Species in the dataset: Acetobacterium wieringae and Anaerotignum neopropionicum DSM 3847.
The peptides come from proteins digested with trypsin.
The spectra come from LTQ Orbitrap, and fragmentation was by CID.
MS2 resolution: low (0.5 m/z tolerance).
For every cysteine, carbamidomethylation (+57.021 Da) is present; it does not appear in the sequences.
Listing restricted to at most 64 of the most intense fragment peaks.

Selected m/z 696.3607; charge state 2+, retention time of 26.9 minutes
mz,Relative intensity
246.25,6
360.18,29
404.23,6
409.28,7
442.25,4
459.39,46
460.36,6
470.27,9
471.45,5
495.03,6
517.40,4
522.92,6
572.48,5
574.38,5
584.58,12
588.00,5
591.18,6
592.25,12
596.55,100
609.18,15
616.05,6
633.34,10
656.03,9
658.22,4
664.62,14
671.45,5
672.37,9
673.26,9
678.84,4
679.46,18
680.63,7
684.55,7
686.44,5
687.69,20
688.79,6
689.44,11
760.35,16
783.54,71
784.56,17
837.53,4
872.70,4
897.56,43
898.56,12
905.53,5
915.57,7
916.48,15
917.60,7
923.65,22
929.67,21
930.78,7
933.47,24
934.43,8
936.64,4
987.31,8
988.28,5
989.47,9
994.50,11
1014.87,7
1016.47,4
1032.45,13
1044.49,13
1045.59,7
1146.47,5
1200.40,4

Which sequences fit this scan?
* SIFM(+15.99)NPNIVNAR [99%]

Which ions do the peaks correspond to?
y2: 246.25
y3: 360.18
y4: 459.39
y5: 572.48
y6: 686.44
y7: 783.54
y8: 897.56
y9: 1044.49
y9++: 522.92
y10++: 596.55
b4: 495.03
b5: 609.18
b8: 933.47
b9: 1032.45
b10: 1146.47
y4-NH3: 442.25
b5-H2O: 591.18
b5-NH3: 592.25
b6-NH3: 689.44
b8-H2O: 915.57
b8-NH3: 916.48
a8: 905.53
prec-H2O++: 687.69
y4 13C: 460.36
y7 13C: 784.56
y8 13C: 898.56
b8-NH3 13C: 917.60
b8 13C: 934.43
y9 13C: 1045.59

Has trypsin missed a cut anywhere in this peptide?
None were missed.

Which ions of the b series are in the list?
b4, b5, b8, b9 and b10.

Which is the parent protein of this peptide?
Phosphoenolpyruvate carboxykinase (LNN31_07570, A0ABY6HIA1, Acetobacterium wieringae), residues 446 to 457; number of other genes with the same peptide: 2.